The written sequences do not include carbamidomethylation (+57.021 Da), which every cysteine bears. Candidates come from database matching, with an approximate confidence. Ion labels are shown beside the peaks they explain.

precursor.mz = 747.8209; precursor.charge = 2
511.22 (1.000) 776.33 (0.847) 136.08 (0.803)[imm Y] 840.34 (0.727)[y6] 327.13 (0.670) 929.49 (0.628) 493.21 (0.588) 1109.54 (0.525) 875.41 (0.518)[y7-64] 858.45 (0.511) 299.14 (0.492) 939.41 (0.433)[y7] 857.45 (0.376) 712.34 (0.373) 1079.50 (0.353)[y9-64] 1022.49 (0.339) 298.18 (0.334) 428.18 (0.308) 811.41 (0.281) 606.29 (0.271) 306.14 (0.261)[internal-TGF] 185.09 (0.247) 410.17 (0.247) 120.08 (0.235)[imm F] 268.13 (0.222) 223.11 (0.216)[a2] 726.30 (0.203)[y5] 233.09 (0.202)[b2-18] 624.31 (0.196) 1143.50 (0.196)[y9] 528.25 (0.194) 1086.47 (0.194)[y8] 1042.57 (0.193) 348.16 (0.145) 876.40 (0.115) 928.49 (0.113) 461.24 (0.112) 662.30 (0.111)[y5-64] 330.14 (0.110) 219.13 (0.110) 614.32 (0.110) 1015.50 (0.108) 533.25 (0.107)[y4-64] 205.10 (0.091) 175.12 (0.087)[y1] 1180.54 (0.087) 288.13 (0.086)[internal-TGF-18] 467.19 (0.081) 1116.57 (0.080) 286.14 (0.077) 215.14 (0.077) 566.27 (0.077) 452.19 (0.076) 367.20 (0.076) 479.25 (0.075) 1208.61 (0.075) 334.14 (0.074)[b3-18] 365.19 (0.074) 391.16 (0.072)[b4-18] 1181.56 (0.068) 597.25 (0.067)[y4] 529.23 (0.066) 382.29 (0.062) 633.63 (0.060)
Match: YSTGFVNEQM(ox)M(ox)R
Estimated probability: 99%
Modifications: oxidation on M10 and oxidation on M11 | Elemental formula: C62H95N17O22S2 | Monoisotopic mass: 1493.6279 Da | Precursor mass error: -0.4 ppm | Matched intensity: 31% | Cleavages seen: 7 of 11 | Source protein: NADH-cytochrome b5 reductase (LOC113508463, A0A7E5X2B7) | Protein positions: 268-279 | Species: Trichoplusia ni | Observed mass: 1493.627 Da | Stretches of unproven order: Y1-T3, Q9-M11

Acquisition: Organisms in this study: Spodoptera frugiperda and Trichoplusia ni. Sample conditions: strain: High Five; material: cells; extract: tryptic peptides, high pH reversed-phase prefractionated; method: MaxQuant Andromeda peak list, HCD FTMS. Protease for the digest: trypsin. Charge deconvolution was applied to those fragments whose charge was readable.